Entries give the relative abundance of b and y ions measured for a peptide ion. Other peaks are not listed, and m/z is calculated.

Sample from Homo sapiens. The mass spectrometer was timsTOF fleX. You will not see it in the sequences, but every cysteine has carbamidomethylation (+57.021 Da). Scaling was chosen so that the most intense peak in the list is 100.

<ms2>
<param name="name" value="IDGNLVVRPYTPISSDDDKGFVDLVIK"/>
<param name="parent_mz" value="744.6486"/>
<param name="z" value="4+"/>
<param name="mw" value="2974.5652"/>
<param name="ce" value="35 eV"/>
<mz_array>1055.041 979.479 867.505 890.535 924.983 1018.630 833.513 874.459</mz_array>
<intensity_array>100 97 65 58 48 42 35 35</intensity_array>
<annotation>"y19 2+" "b18 2+" "b8" "y8" "y17 2+" "y9" "y7" "y16 2+"</annotation>
</ms2>

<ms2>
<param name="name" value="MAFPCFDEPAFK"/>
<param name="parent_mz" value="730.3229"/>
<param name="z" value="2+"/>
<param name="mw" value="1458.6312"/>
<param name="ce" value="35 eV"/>
<mz_array>591.314 1110.492 1013.440 853.409 998.375</mz_array>
<intensity_array>100 51 49 48 33</intensity_array>
<annotation>"y5" "y9" "y8" "y7" "b8"</annotation>
</ms2>

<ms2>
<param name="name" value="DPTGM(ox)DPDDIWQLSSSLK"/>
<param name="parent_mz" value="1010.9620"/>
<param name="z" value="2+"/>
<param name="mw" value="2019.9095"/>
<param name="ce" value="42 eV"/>
<mz_array>1073.409 1388.706 960.325 948.515 1176.626</mz_array>
<intensity_array>100 96 82 78 24</intensity_array>
<annotation>"b10" "y12" "b9" "y8" "y10"</annotation>
</ms2>

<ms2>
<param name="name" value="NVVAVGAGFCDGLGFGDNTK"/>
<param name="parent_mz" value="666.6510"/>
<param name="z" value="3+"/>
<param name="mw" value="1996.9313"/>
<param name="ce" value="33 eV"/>
<mz_array>1023.474 758.330 975.472 908.447 512.241 1090.499 668.373 694.301 815.441 892.917 1147.520 592.256 851.426 1183.505</mz_array>
<intensity_array>100 56 54 41 38 36 32 32 28 27 27 24 23 10</intensity_array>
<annotation>"y10" "y15 2+" "b10" "y9" "y10 2+" "b11" "b8" "y13 2+" "b9" "y18 2+" "b12" "y11 2+" "y8" "y11"</annotation>
</ms2>

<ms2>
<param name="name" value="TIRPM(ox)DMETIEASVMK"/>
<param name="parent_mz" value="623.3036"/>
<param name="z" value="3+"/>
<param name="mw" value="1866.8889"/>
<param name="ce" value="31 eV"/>
<mz_array>861.399 990.438 1007.508 861.396 749.335 1091.486 878.465 777.417 667.310 827.386 730.355</mz_array>
<intensity_array>100 93 88 75 71 70 67 55 42 37 30</intensity_array>
<annotation>"b15 2+" "b8" "y9" "b7" "y13 2+" "b9" "y8" "y7" "b11 2+" "y14 2+" "b6"</annotation>
</ms2>

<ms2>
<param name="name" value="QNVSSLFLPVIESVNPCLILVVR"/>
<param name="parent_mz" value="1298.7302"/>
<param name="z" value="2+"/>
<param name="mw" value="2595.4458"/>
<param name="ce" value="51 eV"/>
<mz_array>889.478 1085.599 986.531 872.539 969.591 1083.634</mz_array>
<intensity_array>100 82 69 56 36 29</intensity_array>
<annotation>"b8" "b10" "b9" "y7" "y8" "y9"</annotation>
</ms2>

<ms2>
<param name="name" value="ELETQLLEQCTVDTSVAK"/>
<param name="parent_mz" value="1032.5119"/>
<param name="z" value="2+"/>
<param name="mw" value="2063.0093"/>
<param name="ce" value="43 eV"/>
<mz_array>980.472 956.494 820.441 1084.552 1108.530 827.451 1237.573</mz_array>
<intensity_array>100 32 24 24 21 12 11</intensity_array>
<annotation>"y9" "b8" "y8" "b9" "y10" "b7" "y11"</annotation>
</ms2>

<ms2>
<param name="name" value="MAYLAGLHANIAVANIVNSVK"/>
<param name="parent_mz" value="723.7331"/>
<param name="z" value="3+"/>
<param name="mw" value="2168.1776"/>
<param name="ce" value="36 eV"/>
<mz_array>984.057 812.437 928.471 845.984 902.526 1127.678 607.291 1019.576 1012.043 943.557 1155.598 725.412 844.489 1042.514 1014.594</mz_array>
<intensity_array>100 91 82 80 76 62 52 49 48 32 32 28 27 24 14</intensity_array>
<annotation>"y19 2+" "b16 2+" "b9" "y17 2+" "y18 2+" "y11" "b6" "y20 2+" "b20 2+" "y9" "b11" "y14 2+" "y8" "b10" "y10"</annotation>
</ms2>

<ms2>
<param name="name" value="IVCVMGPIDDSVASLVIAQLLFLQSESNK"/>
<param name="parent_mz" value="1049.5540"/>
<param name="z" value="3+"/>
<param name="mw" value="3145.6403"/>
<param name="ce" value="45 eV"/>
<mz_array>952.473 805.405 1065.557 1178.642</mz_array>
<intensity_array>100 85 69 14</intensity_array>
<annotation>"y8" "y7" "y9" "y10"</annotation>
</ms2>

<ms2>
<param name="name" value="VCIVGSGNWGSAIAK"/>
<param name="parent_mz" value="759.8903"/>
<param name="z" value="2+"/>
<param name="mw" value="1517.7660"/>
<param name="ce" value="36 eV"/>
<mz_array>990.500 1047.522 903.468 1146.590 973.456 1259.674 1301.631 1030.477 1188.547 1117.510 846.447</mz_array>
<intensity_array>100 99 49 35 26 6 4 4 3 3 1</intensity_array>
<annotation>"y10" "y11" "y9" "y12" "b9" "y13" "b13" "b10" "b12" "b11" "y8"</annotation>
</ms2>

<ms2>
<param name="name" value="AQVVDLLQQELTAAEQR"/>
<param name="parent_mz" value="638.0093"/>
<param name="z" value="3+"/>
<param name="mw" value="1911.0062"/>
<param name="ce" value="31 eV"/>
<mz_array>1124.595 1173.586 917.469 1045.527 995.552</mz_array>
<intensity_array>100 83 74 57 43</intensity_array>
<annotation>"b10" "y10" "y8" "y9" "b9"</annotation>
</ms2>